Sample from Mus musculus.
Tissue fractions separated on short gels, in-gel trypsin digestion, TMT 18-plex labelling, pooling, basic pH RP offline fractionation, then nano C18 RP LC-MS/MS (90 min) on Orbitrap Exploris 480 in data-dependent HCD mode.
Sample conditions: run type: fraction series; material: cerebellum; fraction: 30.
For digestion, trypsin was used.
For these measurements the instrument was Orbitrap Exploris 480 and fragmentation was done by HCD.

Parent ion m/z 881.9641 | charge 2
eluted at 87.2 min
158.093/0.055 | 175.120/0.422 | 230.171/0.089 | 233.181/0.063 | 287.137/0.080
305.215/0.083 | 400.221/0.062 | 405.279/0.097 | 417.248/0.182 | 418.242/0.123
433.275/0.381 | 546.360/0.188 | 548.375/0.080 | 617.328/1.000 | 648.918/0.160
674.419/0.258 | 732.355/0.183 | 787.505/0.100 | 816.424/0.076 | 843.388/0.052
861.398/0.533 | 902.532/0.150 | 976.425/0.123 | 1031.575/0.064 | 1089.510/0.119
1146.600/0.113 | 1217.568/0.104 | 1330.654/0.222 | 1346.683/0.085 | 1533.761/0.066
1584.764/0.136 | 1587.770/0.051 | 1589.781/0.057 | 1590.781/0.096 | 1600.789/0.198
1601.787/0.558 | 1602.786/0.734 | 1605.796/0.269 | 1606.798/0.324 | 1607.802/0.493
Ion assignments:
158.093 y1-NH3
175.120 y1
287.137 y2-NH3
305.215 tag ion
400.221 y3-NH3
405.279 a1
417.248 y3
433.275 b1
546.360 b2
617.328 y5
674.419 b3
732.355 y6
787.505 b4
843.388 y7-H2O
861.398 y7
902.532 b5
976.425 y8
1031.575 b6
1089.510 y9
1146.600 b7
1217.568 y10
1330.654 y11
1346.683 b9
Candidate: [TMTpro]-QLQLDEDAELER
Match probability: 99%
Modifications: a TMTpro tag on the N-terminus
Formula: C68[13C]7H124N18[15N]2O28
Mass error: +3.8 ppm
Explained intensity: 57%
Cleavages seen: 9 of 11
Species: Mus musculus
Order taken from the database: A8-E9, L10-E11